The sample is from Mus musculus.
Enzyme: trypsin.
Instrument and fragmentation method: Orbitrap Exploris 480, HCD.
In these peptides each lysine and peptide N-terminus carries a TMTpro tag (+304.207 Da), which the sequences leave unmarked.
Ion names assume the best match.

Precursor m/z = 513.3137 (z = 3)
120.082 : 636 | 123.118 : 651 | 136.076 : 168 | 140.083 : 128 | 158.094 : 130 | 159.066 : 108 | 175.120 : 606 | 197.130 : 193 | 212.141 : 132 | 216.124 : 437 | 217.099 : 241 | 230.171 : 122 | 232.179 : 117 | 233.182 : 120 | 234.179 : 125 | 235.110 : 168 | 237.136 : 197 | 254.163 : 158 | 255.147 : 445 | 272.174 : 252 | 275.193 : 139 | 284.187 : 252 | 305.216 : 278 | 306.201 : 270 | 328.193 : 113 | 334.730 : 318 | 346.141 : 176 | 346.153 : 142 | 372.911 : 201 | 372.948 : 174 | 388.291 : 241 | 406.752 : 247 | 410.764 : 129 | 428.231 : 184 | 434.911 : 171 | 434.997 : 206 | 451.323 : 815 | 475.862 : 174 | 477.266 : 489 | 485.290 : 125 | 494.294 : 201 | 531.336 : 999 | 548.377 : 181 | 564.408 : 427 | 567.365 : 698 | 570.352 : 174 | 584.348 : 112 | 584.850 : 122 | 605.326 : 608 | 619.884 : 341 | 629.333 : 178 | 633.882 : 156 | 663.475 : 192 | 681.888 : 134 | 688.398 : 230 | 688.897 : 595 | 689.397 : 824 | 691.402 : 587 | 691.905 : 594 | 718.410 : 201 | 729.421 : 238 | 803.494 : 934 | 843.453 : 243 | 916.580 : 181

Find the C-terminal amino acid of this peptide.
The residue is arginine (R).

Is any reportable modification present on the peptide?
No modifications to list.

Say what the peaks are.
175.12 -> y1 | 272.17 -> y2 | 567.37 -> y5 | 284.19 -> y5++ | 410.76 -> y7++ | 531.34 -> y9++ | 477.27 -> b2 | 605.33 -> b3 | 718.41 -> b4 | 584.35 -> b8++ | 633.88 -> b9++ | 158.09 -> y1-NH3 | 254.16 -> y2-H2O | 255.15 -> y2-NH3 | 803.49 -> y7-NH3 | 916.58 -> y8-NH3 | 305.22 -> whole tag | 584.85 -> b8++ M+1

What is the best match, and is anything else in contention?
GDQLPRPVVPR - 0.99